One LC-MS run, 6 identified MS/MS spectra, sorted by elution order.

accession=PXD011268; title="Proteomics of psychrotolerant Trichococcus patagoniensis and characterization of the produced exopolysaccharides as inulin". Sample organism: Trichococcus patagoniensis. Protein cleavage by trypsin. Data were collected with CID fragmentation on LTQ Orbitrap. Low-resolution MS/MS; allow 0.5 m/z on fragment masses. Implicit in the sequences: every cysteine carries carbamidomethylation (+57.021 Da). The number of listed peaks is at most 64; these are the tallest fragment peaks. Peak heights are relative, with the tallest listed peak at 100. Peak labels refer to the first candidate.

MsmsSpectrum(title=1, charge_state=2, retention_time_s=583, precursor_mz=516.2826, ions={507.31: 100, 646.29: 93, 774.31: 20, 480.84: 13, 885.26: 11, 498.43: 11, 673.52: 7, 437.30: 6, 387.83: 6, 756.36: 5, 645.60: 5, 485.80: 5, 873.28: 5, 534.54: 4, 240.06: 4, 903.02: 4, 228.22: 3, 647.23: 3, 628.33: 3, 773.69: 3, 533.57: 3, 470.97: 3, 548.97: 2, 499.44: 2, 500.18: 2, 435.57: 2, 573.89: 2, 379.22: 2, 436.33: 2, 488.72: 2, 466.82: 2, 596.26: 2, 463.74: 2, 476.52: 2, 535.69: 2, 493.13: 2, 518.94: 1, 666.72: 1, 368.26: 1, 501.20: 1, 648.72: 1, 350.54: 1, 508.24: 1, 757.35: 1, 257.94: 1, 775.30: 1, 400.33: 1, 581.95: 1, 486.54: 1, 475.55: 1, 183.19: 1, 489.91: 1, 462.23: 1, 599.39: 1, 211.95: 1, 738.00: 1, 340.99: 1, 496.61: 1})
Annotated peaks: {"240.06": "b3-H2O", "387.83": "y6^2", "437.30": "y7^2", "480.84": "y8^2", "507.31": "p-H2O^2", "548.97": "y4", "628.33": "y5-H2O", "646.29": "y5", "647.23": "y5 M+1", "774.31": "y6", "775.30": "y6 M+1", "873.28": "y7", "885.26": "b8"}
What it could be: {"ASVKPICEK": "near certain, 99%"}

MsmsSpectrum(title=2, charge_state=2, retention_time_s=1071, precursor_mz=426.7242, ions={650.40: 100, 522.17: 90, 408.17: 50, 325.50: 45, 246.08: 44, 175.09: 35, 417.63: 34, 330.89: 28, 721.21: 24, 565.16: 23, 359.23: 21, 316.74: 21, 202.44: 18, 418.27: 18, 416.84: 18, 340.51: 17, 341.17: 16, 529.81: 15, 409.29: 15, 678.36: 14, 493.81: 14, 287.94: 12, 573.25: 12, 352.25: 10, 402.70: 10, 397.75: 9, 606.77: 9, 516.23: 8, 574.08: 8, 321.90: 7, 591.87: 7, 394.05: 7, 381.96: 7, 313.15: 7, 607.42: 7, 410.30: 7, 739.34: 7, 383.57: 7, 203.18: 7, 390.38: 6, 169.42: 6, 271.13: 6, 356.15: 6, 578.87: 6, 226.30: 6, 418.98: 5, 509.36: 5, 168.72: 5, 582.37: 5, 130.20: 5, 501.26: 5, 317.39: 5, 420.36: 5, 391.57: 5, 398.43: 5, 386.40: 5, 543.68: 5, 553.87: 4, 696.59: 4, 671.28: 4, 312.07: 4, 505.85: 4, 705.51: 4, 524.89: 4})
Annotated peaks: {"175.09": "y1 or a2", "203.18": "b2", "246.08": "y2", "313.15": "b3-H2O", "325.50": "y5^2", "330.89": "b3", "341.17": "y3-H2O", "359.23": "y3", "417.63": "p-H2O^2", "522.17": "y4", "607.42": "b5", "650.40": "y5", "678.36": "b6", "721.21": "y6"}
What it could be: {"MAQYLAR": "near certain, 98%"}

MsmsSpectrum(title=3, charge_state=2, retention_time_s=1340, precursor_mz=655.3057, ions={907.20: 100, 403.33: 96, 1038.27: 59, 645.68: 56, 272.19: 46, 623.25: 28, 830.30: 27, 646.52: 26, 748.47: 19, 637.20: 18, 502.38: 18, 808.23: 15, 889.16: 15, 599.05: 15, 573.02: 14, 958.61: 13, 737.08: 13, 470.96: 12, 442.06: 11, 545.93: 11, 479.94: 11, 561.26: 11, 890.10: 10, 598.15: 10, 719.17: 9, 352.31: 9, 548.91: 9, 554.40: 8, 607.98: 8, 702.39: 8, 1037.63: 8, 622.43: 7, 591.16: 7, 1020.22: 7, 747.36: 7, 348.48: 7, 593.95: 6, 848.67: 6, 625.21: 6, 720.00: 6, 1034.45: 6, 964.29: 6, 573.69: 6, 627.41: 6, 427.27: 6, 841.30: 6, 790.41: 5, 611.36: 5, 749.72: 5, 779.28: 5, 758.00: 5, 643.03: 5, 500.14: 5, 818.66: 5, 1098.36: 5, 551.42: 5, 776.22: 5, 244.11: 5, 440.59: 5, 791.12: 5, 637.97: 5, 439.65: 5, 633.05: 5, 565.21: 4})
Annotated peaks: {"272.19": "y2", "403.33": "y3", "479.94": "b4", "502.38": "y4", "561.26": "y9^2", "573.02": "y5", "591.16": "b5-NH3", "607.98": "b5", "702.39": "y6", "719.17": "b6-H2O", "737.08": "b6", "791.12": "b7-NH3", "808.23": "b7", "830.30": "y7", "889.16": "b8-H2O", "890.10": "b8-H2O M+1", "907.20": "b8", "958.61": "y8", "1020.22": "b9-H2O", "1038.27": "b9"}
What it could be: {"MGYQQEAVMPR": "near certain, 99%"}

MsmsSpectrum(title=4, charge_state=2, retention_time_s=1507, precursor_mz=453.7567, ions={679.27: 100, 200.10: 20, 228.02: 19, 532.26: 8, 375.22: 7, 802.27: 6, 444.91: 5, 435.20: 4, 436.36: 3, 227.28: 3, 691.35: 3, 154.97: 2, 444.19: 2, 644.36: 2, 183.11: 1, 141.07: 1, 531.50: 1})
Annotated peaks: {"200.10": "a2", "228.02": "b2", "375.22": "b3", "444.91": "p-H2O^2", "532.26": "y5", "679.27": "y6"}
What it could be: {"NIFGQTVK": "very likely, 90%"}

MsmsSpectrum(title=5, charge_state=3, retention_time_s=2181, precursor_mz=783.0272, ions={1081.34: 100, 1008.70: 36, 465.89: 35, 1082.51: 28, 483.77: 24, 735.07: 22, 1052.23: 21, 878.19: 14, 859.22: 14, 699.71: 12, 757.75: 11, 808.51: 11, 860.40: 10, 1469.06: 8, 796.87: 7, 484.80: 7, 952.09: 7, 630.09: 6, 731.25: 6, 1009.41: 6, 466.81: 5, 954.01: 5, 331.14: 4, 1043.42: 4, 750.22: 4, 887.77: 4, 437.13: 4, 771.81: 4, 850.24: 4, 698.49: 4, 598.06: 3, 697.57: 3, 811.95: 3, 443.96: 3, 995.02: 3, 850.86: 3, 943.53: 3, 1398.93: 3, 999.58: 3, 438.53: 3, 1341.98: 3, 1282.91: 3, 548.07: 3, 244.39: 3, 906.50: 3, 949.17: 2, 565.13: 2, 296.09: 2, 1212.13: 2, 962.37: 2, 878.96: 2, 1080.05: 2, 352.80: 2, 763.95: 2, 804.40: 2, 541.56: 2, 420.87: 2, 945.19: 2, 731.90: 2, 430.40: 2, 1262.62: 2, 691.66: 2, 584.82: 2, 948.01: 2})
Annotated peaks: {"331.14": "y3", "443.96": "y4", "465.89": "b5-H2O", "466.81": "b5-H2O M+1", "483.77": "b5", "484.80": "b5 M+1", "630.09": "y6", "699.71": "b12^2", "731.25": "y7", "735.07": "b13^2", "808.51": "b14^2", "859.22": "b15^2", "878.19": "y8", "887.77": "b16^2", "949.17": "y9", "1008.70": "b18^2", "1052.23": "b19^2", "1212.13": "b10"}
What it could be: {"VAAQNCYFEEEGAFTGEISPK": "near certain, 99%"}

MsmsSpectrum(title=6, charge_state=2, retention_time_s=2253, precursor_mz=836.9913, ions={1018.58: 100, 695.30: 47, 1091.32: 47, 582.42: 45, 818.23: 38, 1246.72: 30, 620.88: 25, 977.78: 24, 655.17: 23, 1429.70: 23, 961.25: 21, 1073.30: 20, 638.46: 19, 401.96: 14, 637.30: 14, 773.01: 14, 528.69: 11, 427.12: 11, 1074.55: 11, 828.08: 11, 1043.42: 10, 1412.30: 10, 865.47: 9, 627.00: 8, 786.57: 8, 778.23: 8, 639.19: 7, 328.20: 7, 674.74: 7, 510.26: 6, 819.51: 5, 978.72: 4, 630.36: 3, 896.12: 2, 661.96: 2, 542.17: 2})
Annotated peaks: {"328.20": "a4", "427.12": "b5", "510.26": "y10^2", "582.42": "y6", "637.30": "b8-H2O", "655.17": "b8", "695.30": "y7", "828.08": "p-H2O^2", "865.47": "b10", "1018.58": "y10", "1091.32": "b12", "1246.72": "y13", "1429.70": "b16"}
What it could be: {"GVQAAGGNPLIIPIGAPK": "very likely, 90%"}